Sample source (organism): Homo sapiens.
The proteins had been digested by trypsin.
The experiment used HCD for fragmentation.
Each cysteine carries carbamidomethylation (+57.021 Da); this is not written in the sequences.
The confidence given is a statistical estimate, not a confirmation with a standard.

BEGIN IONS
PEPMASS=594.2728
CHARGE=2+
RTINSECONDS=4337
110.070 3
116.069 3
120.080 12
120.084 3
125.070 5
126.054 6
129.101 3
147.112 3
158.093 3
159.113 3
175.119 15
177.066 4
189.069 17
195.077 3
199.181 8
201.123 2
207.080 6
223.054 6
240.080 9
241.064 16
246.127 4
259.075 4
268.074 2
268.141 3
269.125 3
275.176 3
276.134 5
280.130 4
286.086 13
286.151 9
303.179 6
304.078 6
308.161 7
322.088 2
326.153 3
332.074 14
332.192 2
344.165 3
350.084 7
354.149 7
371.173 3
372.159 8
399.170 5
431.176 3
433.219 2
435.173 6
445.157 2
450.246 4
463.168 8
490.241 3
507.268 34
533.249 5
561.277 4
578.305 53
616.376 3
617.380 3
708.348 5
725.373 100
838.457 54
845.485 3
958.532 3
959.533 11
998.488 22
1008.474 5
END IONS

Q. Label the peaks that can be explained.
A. y6 at 725.373, y7 at 838.457, y5 at 578.305, y4 at 507.268, y8 at 998.488, y1 at 175.119, b2-H2O at 332.074, b2-CH4SO at 286.086, imm(F) at 120.080, y2-NH3 at 286.151, b3 at 463.168, b2 at 350.084, a3 at 435.173, y2 at 303.179, b3-CH4SO at 399.170, y6-NH3 at 708.348, internal FQ at 276.134, y5-NH3 at 561.277, y3 at 450.246, y4-NH3 at 490.241, y1-NH3 at 158.093, a2 at 322.088, y3-NH3 at 433.219, b3-H2O at 445.157

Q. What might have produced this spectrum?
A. (ac)-M(ox)CLFAGFQR
Assignment confidence: very high

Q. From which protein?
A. Heterogeneous nuclear ribonucleoprotein U (HNRNPU, Q00839), residues 593 to 601.

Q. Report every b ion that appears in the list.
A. b2 and b3.

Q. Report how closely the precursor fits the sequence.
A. With a calculated m/z of 594.2704, the error comes to +4.0 ppm.

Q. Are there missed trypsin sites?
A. None.